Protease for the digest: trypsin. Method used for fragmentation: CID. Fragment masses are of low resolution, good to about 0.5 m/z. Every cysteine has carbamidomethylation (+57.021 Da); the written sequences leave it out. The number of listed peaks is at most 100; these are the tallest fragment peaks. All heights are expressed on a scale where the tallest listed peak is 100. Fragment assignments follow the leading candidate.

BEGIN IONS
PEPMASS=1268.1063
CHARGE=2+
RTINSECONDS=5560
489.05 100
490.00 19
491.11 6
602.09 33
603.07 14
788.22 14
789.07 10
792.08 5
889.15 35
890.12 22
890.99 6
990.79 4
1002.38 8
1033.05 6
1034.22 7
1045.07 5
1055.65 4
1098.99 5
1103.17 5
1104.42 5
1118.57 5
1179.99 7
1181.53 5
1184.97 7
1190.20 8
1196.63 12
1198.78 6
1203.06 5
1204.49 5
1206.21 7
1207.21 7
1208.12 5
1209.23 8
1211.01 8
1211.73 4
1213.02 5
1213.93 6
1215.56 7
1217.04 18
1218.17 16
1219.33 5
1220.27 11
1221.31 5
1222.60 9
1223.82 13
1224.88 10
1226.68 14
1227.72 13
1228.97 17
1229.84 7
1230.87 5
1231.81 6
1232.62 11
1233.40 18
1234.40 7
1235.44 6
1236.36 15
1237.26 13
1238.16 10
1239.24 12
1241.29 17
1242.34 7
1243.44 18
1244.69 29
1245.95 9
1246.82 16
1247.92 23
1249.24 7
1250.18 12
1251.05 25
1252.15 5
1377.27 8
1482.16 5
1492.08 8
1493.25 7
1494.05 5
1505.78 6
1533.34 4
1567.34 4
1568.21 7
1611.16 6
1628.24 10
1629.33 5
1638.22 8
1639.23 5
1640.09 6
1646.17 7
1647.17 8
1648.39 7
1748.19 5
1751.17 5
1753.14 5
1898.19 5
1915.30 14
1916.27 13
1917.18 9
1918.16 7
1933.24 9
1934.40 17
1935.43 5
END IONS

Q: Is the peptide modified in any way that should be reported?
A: No, there is none to report.

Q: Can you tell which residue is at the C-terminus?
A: Arginine, i.e. R.

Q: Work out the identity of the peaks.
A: y4+ at 489.05 | y5+ at 602.09 | y6+ at 788.22 | y7+ at 889.15 | y8+ at 1002.38 | y4+ M+1 at 490.00 | y7+ M+1 at 890.12

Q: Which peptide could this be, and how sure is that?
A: YFNPVYLFDEGSTITWIPCGR
Estimated confidence: 99%

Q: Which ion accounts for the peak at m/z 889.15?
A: m/z 889.15 corresponds to y7+, i.e. the last 7 residues (TWIPCGR), charge 1+.

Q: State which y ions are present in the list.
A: y4, y5, y6, y7 and y8.

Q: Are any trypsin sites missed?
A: No site was missed.

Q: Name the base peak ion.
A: The signal at m/z 489.05 is annotated y4+: the last 4 residues (PCGR), charge 1+.